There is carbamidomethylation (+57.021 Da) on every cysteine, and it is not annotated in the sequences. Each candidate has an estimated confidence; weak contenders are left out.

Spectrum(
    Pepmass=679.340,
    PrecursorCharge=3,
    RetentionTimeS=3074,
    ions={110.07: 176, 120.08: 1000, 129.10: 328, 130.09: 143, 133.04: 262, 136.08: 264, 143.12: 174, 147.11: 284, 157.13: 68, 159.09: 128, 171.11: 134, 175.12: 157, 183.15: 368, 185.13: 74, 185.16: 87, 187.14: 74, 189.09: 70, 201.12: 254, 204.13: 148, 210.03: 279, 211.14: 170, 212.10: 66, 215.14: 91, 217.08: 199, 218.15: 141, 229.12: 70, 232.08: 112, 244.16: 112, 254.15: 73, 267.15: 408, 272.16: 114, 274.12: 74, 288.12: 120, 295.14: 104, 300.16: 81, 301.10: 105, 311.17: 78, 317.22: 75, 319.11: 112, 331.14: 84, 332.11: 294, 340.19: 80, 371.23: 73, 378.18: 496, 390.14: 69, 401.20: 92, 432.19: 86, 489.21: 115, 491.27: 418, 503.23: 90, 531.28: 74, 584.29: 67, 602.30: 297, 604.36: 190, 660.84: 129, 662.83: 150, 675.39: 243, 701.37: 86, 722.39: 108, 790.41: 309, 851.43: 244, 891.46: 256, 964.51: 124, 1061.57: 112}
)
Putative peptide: VACSALVTDDLTDAIICAK
P(correct): 99%
Molecular formula: C85H146N22O31S2 | Calculated mass: 2034.9966 Da | Bond coverage: 12 of 18 | Organism: Homo sapiens | Order taken from the database: V1-A2, S4-A5, T8-L11, A14-I15
Interpreted peaks: 147.11 y(1) | 218.15 y(2) | 378.18 y(3) | 491.27 y(4) | 675.39 y(6) | 790.41 y(7) | 891.46 y(8) | 171.11 b(2) | 331.14 b(3) | 489.21 b(5) | 602.30 b(6) | 701.37 b(7) | 129.10 y(1)-18 | 130.09 y(1)-17 | 201.12 y(2)-17 | 584.29 b(6)-18 | 143.12 a(2) | 254.15 int(SAL-18) | 272.16 int(SAL) | 288.12 int(TDA) | 300.16 int(DAI) | 301.10 int(ACS-18) | 319.11 int(ACS) | 332.11 int(TDD) | 371.23 int(SALV) | 390.14 int(ACSA) | 401.20 int(LTDA) | 432.19 int(CSAL) | 133.04 imm. C(cam)

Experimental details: Organism(s): Homo sapiens. Recorded for this sample: material: ejaculated spermatozoa. Fragmentation was carried out by HCD.